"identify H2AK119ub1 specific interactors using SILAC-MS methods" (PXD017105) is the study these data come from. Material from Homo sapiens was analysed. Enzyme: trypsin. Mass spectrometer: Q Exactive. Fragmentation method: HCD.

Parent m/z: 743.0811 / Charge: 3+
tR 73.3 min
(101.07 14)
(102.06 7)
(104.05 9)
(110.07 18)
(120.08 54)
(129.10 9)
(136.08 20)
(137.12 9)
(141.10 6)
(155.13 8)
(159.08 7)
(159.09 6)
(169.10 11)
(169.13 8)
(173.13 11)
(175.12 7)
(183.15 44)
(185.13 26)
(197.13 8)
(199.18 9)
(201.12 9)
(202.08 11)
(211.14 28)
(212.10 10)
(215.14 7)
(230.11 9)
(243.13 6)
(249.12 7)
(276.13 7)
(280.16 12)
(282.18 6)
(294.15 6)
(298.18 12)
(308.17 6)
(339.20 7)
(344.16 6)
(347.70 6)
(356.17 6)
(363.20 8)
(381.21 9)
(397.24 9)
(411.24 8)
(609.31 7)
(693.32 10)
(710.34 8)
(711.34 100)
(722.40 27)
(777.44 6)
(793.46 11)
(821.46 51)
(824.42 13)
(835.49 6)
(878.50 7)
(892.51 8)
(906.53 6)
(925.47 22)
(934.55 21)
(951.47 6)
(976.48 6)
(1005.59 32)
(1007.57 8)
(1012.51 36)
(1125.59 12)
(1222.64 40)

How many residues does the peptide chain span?
Residues: 20.

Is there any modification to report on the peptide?
Yes, record a heavy SILAC label on R20.

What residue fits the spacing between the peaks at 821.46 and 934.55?
The match is leucine or isoleucine (L/I): gap 113.09, residue mass 113.08.

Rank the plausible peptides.
GIHGPFLVIAPLSTIPNWER[Label:13C(6)15N(4)]
How sure: 0.99
Lower-ranked matches: none found

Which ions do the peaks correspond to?
E immonium = 102.06, H immonium = 110.07, F immonium = 120.08, int. AP-CO = 141.10, W immonium = 159.09, int. AP = 169.10, int. LS-CO = 173.13, int. PL-CO = 183.15, y1 = 185.13, int. TI-H2O = 197.13, int. LS = 201.12, int. PL = 211.14, int. PN = 212.10, int. TI = 215.14, int. PLS-H2O = 280.16, int. IAP = 282.18, int. PLS = 298.18, b3 = 308.17, y5++ = 356.17, b8++ = 411.24, b6 = 609.31, y5 = 711.34, b7 = 722.40, b8 = 821.46, y6 = 824.42, y7 = 925.47, b9 = 934.55, b10 = 1005.59, y8 = 1012.51, y9 = 1125.59, y10 = 1222.64

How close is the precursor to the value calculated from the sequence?
From the calculated m/z, 743.0802, an error of +1.2 ppm follows.

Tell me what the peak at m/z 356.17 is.
It is y5++ at m/z 356.17: the last 5 residues (PNWER), charge 2+.

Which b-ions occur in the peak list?
b3, b6, b7, b8, b9 and b10.